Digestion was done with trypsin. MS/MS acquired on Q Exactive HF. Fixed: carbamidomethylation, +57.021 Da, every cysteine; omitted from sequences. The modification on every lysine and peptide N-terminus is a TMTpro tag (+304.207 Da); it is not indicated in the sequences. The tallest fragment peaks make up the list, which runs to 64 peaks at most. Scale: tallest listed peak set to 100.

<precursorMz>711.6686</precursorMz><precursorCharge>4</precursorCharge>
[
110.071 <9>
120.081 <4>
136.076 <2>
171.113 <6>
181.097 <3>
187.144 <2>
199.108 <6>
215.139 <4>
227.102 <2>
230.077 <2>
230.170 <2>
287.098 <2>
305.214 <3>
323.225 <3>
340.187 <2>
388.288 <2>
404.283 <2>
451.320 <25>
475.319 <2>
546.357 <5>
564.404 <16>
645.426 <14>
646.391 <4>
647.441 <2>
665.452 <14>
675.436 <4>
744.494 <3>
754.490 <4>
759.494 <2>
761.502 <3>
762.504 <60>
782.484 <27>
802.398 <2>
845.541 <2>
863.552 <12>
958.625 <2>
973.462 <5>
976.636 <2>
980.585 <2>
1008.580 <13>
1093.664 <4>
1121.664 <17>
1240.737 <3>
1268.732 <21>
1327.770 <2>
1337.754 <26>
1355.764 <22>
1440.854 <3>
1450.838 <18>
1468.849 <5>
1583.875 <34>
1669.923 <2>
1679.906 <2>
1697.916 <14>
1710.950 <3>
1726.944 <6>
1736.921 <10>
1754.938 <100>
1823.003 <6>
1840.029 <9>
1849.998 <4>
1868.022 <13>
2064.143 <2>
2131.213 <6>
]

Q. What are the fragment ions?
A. 451.320: y1, 564.404: y2, 665.452: y3, 762.504: y4, 863.552: y5, 976.636: y6, 475.319: b2, 546.357: b3, 645.426: b4, 782.484: b5, 1008.580: b7, 1121.664: b8, 1268.732: b9, 1355.764: b10, 1468.849: b11, 1583.875: b12, 1697.916: b13, 1754.938: b14, 1868.022: b15, 647.441: y3-H2O, 744.494: y4-H2O, 845.541: y5-H2O, 958.625: y6-H2O, 1337.754: b10-H2O, 1450.838: b11-H2O, 1679.906: b13-H2O, 1736.921: b14-H2O, 1849.998: b15-H2O, 2064.143: b17-H2O, 754.490: a5, 980.585: a7, 1093.664: a8, 1240.737: a9, 1327.770: a10, 1440.854: a11, 1669.923: a13, 1726.944: a14, 1840.029: a15, 171.113: int AV, 181.097: int TP-H2O, 187.144: int LT-CO, 199.108: int TP, 215.139: int LT, 227.102: int PE, 230.077: int DN, 287.098: int DNG, 340.187: int PEL, 110.071: immonium H, 120.081: immonium F, 305.214: intact tag

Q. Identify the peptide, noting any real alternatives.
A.
* GIAVHPELFSIDNGLLTPTLK (confidence 0.99)

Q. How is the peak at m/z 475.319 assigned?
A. Peak at m/z 475.319, assigned b2: the first 2 residues (GI), charge 1+.

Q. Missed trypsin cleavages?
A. There are none.

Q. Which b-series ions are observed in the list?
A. b2, b3, b4, b5, b7, b8, b9, b10, b11, b12, b13, b14 and b15.